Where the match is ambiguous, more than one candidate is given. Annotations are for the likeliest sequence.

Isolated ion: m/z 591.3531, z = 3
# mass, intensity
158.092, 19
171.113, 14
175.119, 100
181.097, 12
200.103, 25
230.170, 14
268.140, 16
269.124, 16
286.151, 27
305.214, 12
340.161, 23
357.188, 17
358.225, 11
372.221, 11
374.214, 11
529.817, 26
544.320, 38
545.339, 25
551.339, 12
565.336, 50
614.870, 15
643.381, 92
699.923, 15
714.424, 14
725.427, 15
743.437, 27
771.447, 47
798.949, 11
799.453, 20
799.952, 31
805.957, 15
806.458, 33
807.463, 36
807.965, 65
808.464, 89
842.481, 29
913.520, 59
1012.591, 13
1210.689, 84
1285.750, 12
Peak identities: 175.12 (y1 +R), 374.21 (y3 +AQ), 544.32 (y5 +GL), 643.38 (y6 +V), 714.42 (y7 +A), 771.45 (y8 +G), 842.48 (y9 +A), 913.52 (y10 +A), 1012.59 (y11 +V), 1210.69 (y13 +PT), 529.82 (b8++), 565.34 (b9++ +A), 614.87 (b10++ +V), 1285.75 (b11 +G), 699.92 (b12++ +L), 158.09 (y1-NH3), 286.15 (y2-NH3), 357.19 (y3-NH3), 545.34 (b2-NH3), 743.44 (b4-NH3), 372.22 (b4-NH3++), 171.11 (int. VA), 200.10 (int. AQ), 305.21 (tag ion)
Plausible peptides:
#1 (+304.21)-TRPTVAAGAVGLAQR 99%
Chemical formula: C70[13C]7H135N23[15N]2O22
Monoisotopic mass: 1771.0389 Da
Matched intensity: 65%
Cleavages seen: 11 of 14
Protein: Medium-chain specific acyl-CoA dehydrogenase, mitochondrial (Acadm, P08503)
Measured neutral mass: 1771.037 Da
Stretches of unproven order: T1-R2, P3-T4, A13-Q14

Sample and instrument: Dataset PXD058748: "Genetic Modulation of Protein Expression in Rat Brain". Sample source (organism): Rattus norvegicus. Sample details: material: whole brain. Digestion was done with trypsin. The fragmentation method was HCD, and the measurements were made on Orbitrap Fusion.